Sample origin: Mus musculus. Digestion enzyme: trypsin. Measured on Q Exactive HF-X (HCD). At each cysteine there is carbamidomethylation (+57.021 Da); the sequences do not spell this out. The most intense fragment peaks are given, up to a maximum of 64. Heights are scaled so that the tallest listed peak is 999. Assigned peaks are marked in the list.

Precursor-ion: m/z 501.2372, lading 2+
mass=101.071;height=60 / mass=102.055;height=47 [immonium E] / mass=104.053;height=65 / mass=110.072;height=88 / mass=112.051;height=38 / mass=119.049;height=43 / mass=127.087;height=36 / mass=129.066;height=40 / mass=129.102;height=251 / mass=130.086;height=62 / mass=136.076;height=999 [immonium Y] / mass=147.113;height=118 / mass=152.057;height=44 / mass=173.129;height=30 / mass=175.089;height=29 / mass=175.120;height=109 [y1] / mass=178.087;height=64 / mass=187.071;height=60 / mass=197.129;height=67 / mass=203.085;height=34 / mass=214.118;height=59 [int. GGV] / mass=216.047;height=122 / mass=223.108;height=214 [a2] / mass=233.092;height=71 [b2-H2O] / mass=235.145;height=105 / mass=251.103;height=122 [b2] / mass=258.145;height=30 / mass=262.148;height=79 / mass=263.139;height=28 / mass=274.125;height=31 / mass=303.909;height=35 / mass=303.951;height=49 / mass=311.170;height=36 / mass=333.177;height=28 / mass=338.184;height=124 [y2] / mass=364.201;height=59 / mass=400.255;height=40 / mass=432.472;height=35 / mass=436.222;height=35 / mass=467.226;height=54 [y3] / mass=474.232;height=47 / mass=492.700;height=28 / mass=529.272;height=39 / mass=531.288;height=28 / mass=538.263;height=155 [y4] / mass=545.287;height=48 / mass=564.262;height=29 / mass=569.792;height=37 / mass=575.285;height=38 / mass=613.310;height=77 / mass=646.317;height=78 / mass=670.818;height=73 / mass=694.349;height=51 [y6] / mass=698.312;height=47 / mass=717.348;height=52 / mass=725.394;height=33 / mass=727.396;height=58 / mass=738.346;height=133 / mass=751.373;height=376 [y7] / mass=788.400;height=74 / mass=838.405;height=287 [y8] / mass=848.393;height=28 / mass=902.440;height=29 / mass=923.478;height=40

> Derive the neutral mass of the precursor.
Mass (neutral) 1000.460 Da, computed as (m/z − 1.00728) × 2.

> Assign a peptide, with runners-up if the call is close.
YSGGVAEYR (0.99)

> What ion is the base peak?
m/z 136.076 = immonium Y; the immonium ion of tyrosine.